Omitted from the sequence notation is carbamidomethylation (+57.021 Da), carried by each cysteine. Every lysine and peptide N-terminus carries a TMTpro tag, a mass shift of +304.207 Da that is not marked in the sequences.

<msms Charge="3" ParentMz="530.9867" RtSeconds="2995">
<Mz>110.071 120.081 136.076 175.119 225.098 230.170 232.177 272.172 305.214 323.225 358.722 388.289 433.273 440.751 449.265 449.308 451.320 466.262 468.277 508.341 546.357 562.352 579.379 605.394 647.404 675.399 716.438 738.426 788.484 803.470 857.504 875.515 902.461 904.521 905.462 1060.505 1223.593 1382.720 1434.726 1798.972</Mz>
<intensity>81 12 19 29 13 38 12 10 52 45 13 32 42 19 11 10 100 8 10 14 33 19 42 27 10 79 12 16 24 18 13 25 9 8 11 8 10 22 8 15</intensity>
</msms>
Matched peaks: y1 (451.320); y2 (579.379); y3 (716.438); y3++ (358.722); y4 (803.470); b1 (433.273); b2 (546.357); b3 (675.399); b4 (788.484); b5 (875.515); y2-NH3 (562.352); b5-H2O (857.504); a3 (647.404); SH internal (225.098); imm(H) (110.071); intact tag (305.214)
Rank 1: QLEISHQK
Probability correct: 99%
Alternatives: none
Modifications: only the fixed ones; Molecular formula: C58[13C]14H121N15[15N]4O20; Mass error: -0.2 ppm; Explained intensity: 59%; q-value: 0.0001; Protein: Alpha-2-macroglobulin receptor-associated protein (Lrpap1, P55302); Protein positions: 300-307; Organism: Mus musculus

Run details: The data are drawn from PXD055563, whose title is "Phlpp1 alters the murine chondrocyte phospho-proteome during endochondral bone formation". The biological material was derived from Mus musculus. The proteins were cleaved with trypsin. Measurements were performed with Orbitrap Fusion Lumos as the instrument.